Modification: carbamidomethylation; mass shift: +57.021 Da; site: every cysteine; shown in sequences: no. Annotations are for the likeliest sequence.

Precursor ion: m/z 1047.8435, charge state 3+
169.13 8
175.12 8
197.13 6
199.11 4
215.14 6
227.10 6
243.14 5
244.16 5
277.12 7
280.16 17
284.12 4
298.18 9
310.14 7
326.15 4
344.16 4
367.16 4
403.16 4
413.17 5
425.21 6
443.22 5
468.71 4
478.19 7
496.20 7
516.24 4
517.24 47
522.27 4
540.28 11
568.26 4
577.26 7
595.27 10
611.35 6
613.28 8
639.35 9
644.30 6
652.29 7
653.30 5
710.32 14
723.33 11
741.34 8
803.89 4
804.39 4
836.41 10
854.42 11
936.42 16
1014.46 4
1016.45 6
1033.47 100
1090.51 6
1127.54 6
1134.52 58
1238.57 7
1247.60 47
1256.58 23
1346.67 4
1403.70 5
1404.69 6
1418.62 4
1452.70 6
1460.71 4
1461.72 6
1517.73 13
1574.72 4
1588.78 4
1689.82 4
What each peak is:
| m/z | ion |
|---|---|
| 175.12 | y1 +R |
| 653.30 | y4 +YWE |
| 710.32 | y5 +G |
| 936.42 | y7 +PE |
| 468.71 | y7(2+) |
| 1033.47 | y8 +P |
| 517.24 | y8(2+) |
| 1134.52 | y9 +T |
| 1247.60 | y10 +I |
| 1346.67 | y11 +V |
| 1403.70 | y12 +G |
| 1460.71 | y13 +G |
| 1517.73 | y14 +G |
| 1588.78 | y15 +A |
| 1689.82 | y16 +T |
| 284.12 | b3 +EGP |
| 413.17 | b4 +E |
| 613.28 | b6 +TV |
| 741.34 | b8 +GA |
| 854.42 | b9 +L |
| 1014.46 | b10 +C |
| 1127.54 | b11 +L |
| 1256.58 | b12 +E |
| 1452.70 | b14 +PV |
| 1016.45 | y8-NH3 |
| 496.20 | b5-H2O |
| 595.27 | b6-H2O |
| 652.29 | b7-H2O |
| 723.33 | b8-H2O |
| 836.41 | b9-H2O |
| 1238.57 | b12-H2O |
| 169.13 | int(PV-CO) |
| 197.13 | int(PV) |
| 199.11 | int(TP) |
| 215.14 | int(IT) |
| 227.10 | int(PE) |
| 280.16 | int(PVT-H2O) |
| 298.18 | int(PVT) |
| 403.16 | int(CLE) |
| 516.24 | int(LCLE) |
| 1461.72 | y13 M+1 |
What it could be:
#1 EGPETVGALCLEPVTAGGGVITPPEGYWER (99%)
Elemental formula: C139H213N35O46S
Error: -1.2 ppm
Bond coverage: 21 of 29
Protein: Taurine--pyruvate aminotransferase (tpa, Q5LVM7)
Precursor neutral mass: 3140.509 Da
Order taken from the database: E1-P3, T5-V6, G7-A8, P13-V14, P24-E25, Y27-E29

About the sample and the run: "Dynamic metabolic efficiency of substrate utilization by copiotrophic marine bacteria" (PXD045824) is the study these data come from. The study covers Alteromonas macleodii and Ruegeria pomeroyi DSS-3. Recorded for this sample: strain: DSS-3; material: cells; medium: acetate. Digest: trypsin. For these measurements the instrument was Orbitrap Fusion.